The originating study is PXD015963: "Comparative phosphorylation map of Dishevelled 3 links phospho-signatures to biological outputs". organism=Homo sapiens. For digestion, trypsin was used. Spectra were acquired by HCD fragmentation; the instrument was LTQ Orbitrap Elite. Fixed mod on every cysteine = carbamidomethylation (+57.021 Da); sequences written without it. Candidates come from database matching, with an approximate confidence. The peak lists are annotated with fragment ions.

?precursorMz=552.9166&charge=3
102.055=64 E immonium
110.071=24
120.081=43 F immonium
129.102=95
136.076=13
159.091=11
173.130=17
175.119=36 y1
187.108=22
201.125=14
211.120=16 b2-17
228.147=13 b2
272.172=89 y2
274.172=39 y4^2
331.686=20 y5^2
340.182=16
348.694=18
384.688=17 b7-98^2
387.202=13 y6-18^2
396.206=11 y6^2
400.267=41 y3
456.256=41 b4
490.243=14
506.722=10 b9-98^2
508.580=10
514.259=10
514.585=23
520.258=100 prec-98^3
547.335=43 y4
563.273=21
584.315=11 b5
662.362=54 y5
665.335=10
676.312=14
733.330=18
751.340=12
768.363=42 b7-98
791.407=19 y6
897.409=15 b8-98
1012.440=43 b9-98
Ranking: {"ARLDQS[Phospho]DEDFKPR": "almost certain"}
Error: -1.5 ppm | Share of listed intensity explained: 68% | Cleavages seen: 9 of 12 | Source protein: Chondroitin sulfate glucuronyltransferase (CHPF2, Q9P2E5)